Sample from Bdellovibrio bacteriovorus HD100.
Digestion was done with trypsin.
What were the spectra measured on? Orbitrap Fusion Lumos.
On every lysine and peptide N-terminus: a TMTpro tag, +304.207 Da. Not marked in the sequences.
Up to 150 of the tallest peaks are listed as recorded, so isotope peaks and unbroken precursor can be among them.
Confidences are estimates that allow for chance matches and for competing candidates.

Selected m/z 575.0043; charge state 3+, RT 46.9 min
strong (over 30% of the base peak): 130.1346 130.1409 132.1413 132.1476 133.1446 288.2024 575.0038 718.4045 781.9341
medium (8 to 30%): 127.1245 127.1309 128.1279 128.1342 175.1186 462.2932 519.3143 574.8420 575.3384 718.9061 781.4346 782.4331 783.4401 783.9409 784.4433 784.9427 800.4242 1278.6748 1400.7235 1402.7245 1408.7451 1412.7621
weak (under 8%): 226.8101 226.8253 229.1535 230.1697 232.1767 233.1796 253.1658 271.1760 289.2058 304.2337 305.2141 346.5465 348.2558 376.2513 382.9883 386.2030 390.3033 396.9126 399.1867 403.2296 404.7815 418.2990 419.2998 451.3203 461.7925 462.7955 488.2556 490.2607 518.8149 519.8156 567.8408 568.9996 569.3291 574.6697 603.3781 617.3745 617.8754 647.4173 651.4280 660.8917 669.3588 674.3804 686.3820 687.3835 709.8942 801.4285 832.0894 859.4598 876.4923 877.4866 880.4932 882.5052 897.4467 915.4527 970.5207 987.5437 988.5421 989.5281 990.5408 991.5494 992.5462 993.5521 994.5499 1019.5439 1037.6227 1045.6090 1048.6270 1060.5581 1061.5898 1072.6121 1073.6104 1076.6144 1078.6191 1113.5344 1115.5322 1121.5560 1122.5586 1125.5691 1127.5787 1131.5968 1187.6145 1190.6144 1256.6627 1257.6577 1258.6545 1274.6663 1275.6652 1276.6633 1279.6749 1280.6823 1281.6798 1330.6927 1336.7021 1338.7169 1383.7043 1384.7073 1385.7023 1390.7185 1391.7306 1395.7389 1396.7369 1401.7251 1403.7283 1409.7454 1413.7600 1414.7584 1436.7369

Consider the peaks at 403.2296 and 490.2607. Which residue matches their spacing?
The step is 87.0311; serine (S) has residue mass 87.0320 and matches it.

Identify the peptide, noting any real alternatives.
AKDNPVSDIR
Confidence: 99%
Runners-up: n/a

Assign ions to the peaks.
175.12 y1, 288.20 y2, 403.23 y3, 490.26 y4, 686.38 y6, 800.42 y7, 915.45 y8, 674.38 y9++, 376.25 b1, 404.78 b2++, 462.29 b3++, 1037.62 b4, 519.31 b4++, 567.84 b5++, 617.37 b6++, 660.89 b7++, 718.40 b8++, 271.18 y2-NH3, 386.20 y3-NH3, 669.36 y6-NH3, 897.45 y8-H2O, 709.89 b8-NH3++, 348.26 a1, 569.00 precursor-H2O+++, 575.00 precursor+++, 399.19 int PVSD, 305.21 intact tag, 127.12 reporter ion, 127.13 reporter ion, 128.13 reporter ion, 128.13 reporter ion, 130.13 reporter ion, 130.14 reporter ion, 132.14 reporter ion, 132.15 reporter ion, 133.14 reporter ion, 289.21 y2 13C, 462.80 b3++ 13C, 519.82 b4++ 13C, 569.33 precursor-H2O+++ 13C, 575.34 precursor+++ 13C, 617.88 b6++ 13C, 687.38 y6 13C, 718.91 b8++ 13C, 801.43 y7 13C

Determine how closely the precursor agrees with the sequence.
Compared with the calculated m/z (575.0047), the error amounts to -0.6 ppm.

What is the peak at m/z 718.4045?
The peak at m/z 718.4045 comes from b8++, that is, the first 8 residues (AKDNPVSD), charge 2+.